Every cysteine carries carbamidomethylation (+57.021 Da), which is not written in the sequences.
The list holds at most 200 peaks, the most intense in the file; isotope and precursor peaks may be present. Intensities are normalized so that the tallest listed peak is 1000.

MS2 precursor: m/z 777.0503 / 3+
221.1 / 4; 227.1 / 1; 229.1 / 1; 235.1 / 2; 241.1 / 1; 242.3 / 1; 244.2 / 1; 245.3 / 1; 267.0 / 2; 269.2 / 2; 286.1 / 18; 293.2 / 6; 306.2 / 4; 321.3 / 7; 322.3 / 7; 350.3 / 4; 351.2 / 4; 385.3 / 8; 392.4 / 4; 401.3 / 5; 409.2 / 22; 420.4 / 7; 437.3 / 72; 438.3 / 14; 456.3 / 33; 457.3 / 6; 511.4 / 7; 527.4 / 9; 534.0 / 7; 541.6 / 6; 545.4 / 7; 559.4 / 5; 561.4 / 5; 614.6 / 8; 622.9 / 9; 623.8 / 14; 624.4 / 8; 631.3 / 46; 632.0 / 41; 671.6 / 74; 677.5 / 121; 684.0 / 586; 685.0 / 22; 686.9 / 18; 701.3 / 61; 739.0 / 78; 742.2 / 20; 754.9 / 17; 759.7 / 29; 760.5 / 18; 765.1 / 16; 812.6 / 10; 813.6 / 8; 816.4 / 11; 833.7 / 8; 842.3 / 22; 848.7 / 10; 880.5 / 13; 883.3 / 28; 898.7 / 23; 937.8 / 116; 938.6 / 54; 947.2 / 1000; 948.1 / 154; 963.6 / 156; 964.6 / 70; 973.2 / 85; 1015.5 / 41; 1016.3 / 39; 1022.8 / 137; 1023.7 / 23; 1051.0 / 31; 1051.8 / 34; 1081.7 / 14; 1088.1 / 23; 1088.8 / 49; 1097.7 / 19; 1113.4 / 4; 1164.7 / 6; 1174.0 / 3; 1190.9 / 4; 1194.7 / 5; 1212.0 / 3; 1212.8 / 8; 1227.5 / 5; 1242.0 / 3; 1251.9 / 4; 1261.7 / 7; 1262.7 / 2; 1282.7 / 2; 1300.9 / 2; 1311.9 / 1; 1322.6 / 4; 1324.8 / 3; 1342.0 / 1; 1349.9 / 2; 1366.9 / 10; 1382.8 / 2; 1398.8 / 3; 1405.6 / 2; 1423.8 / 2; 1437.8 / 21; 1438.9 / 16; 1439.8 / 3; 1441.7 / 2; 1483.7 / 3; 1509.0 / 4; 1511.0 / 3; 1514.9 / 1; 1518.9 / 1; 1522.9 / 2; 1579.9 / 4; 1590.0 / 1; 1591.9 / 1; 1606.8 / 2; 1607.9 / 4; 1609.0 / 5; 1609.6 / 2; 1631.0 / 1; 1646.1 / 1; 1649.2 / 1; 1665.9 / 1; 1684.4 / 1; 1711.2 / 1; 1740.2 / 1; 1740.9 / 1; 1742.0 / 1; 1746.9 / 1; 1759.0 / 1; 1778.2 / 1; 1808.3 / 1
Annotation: 456.3: y4 | 684.0: y11^2+ | 842.3: y14^2+ +NSD | 898.7: y15^2+ +I | 947.2: y16^2+ +P | 632.0: y16^3+ | 1015.5: y17^2+ +H | 677.5: y17^3+ | 1051.0: y18^2+ +A | 701.3: y18^3+ | 739.0: y19^3+ +I | 437.3: b4 | 963.6: b9 | 631.3: b11^2+ +MR(+10) | 759.7: b13^2+ +QE | 937.8: b16^2+ +IQD | 973.2: b17^2+ +A | 1022.8: b18^2+ +V | 1088.1: b19^2+ +M | 409.2: a4 | 438.3: b4 13C | 457.3: y4 13C | 964.6: b9 13C
Match: DIAHPINSDMR(+10)QEIQDAVMK(+8)
Probability: 99%
Modified residues: a heavy SILAC label on R11 and a heavy SILAC label on K20 | Molecular formula: C84[13C]12H159N23[15N]6O33S2 | Calculated mass: 2328.1321 Da | Error: -1.3 ppm | Explained intensity: 74% | Backbone bonds with an ion: 13 of 19 | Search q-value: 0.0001 | Protein's organism: Staphylococcus aureus | Precursor neutral mass: 2328.129 Da | Order taken from the database: N7-D9, M10-R11, Q12-E13, I14-D16

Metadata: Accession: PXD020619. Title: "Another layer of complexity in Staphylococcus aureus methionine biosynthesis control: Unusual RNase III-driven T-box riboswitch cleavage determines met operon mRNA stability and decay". Source organism: Staphylococcus aureus subsp. aureus str. Newman. Experimental condition: strain: Newman; material: cells; medium: chemically defined medium without methionine; treatment: methionine addition after methionine deprivation; dose: 10 mM methionine. Protease: trypsin. Fragments were measured at unit resolution, so match them within 0.5 m/z.